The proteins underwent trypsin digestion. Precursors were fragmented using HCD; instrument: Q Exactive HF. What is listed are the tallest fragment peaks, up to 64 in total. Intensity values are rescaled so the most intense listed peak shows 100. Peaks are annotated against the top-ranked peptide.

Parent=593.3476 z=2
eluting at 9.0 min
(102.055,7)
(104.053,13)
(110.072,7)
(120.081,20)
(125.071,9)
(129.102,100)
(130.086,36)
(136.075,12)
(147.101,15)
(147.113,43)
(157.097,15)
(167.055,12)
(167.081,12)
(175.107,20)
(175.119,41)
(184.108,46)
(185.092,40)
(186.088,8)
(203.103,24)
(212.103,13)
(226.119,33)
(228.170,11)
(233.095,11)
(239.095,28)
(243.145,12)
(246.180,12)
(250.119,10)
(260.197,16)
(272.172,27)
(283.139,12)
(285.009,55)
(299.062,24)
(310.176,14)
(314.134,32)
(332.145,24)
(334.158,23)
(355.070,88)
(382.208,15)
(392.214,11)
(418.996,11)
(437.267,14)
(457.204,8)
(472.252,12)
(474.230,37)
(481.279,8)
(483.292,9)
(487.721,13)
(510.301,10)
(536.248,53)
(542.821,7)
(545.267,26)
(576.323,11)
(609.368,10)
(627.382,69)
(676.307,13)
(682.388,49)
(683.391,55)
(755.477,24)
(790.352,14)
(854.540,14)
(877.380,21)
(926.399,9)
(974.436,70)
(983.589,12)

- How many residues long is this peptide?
  Residue count: 11.

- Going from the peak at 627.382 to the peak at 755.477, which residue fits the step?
  Difference 128.095, in line with lysine (K) (residue mass 128.095).

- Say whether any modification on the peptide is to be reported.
  No.

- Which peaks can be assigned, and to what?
  * 147.113 = y1 +K
* 246.180 = y2 +V
* 627.382 = y6
* 755.477 = y7 +K
* 854.540 = y8 +V
* 983.589 = y9 +E
* 542.821 = y10++ +T
* 203.103 = b2 +TT
* 332.145 = b3 +E
* 129.102 = y1-H2O
* 130.086 = y1-NH3
* 228.170 = y2-H2O
* 483.292 = y9-H2O++
* 185.092 = b2-H2O
* 314.134 = b3-H2O
* 175.107 = a2
* 283.139 = int(PGQ)
* 382.208 = int(PGQV)
* 481.279 = int(PGQVV)
* 102.055 = immonium E

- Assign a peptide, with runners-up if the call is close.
  TTEVKPGQVVK, probability 99%

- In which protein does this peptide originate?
  Flagellar WD repeat-containing protein Pf20 (PF20, P93107), residues 60 to 70; the same sequence is also encoded elsewhere (other genes: 1).

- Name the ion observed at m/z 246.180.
  For m/z 246.180, the assignment is y2: the last 2 residues (VK), charge 1+.

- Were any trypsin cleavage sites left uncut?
  Count: 0.